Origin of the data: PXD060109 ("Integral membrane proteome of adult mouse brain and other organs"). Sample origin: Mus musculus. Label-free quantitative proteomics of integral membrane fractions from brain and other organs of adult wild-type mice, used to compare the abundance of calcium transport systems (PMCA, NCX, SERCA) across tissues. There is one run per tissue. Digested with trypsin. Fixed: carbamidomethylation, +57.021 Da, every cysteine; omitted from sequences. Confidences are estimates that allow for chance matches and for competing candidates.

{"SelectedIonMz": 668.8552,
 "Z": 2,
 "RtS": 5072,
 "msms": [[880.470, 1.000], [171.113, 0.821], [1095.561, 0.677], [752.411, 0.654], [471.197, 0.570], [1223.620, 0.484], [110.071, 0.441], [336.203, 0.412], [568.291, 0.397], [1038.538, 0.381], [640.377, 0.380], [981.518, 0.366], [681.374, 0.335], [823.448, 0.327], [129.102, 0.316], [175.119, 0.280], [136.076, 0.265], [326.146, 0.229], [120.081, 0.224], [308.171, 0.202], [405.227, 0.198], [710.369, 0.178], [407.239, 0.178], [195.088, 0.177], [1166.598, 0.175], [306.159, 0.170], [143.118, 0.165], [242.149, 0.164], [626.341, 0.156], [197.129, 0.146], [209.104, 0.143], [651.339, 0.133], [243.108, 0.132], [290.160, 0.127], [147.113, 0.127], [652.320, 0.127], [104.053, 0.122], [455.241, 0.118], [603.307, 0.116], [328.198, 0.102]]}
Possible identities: {"IGAGGTGAALYVMR": "99%"}
Modified residues: none; Chemical formula: C58H97N17O17S; Calculated mass: 1335.6969 Da; Explained intensity: 62%; Bond coverage: 13 of 13; Species: Mus musculus; Cleavage: one end was not made by the enzyme; Order not shown by the fragments: none
Fragment matches: 175.119 = y1 | 306.159 = y2 | 405.227 = y3 | 568.291 = y4 | 681.374 = y5 | 752.411 = y6 | 823.448 = y7 | 880.470 = y8 | 981.518 = y9 | 1038.538 = y10 | 1095.561 = y11 | 1166.598 = y12 | 1223.620 = y13 | 171.113 = b2 | 242.149 = b3 | 603.307 = y13-H2O^2+ | 143.118 = a2 | 243.108 = int. GAGG | 104.053 = Imm-M | 136.076 = Imm-Y